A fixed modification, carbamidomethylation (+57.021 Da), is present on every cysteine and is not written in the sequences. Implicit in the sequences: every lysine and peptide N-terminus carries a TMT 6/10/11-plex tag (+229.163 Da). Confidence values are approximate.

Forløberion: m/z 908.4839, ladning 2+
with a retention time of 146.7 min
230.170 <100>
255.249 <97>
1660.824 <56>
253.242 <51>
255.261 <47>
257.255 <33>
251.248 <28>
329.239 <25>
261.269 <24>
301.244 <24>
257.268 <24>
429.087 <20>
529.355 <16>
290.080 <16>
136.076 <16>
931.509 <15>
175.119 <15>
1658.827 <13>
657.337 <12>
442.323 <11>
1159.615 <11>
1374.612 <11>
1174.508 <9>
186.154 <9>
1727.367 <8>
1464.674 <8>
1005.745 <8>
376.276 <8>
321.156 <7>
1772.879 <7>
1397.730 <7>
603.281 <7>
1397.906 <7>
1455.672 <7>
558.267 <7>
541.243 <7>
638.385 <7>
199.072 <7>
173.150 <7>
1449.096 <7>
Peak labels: tag ion (230.170), b1 (329.239), a1 (301.244), b3 (529.355), imm. Y (136.076), b6 (931.509), y1 (175.119), y5 (657.337), b2 (442.323), b8 (1159.615), y9 (1174.508), y2-NH3 (321.156), y4 (558.267), y4-NH3 (541.243)
Candidates:
- VLSLCEVEVYGYR (99%)
Mods: only the fixed ones
Precursor error: +5.1 ppm
Share of listed intensity explained: 35%
Bonds covered: 8 of 12
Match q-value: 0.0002
Protein match: Si:ch211-215k15.4 (A0A3Q2DAQ4)
Species: Cyprinodon variegatus
Residues whose order the peaks leave open: C5-E6, V7-E8, Y10-Y12

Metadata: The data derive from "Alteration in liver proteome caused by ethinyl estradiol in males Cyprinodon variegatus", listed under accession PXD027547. The origin of the sample is Cyprinodon variegatus. Sample conditions: run type: fraction series; material: liver; sex: male; TMT mix: 5 ethinyl estradiol 100 ng/L pools and 5 solvent control (DMSO) pools; time: 7 days exposure. The digesting enzyme was trypsin. MS used: LTQ Orbitrap Elite.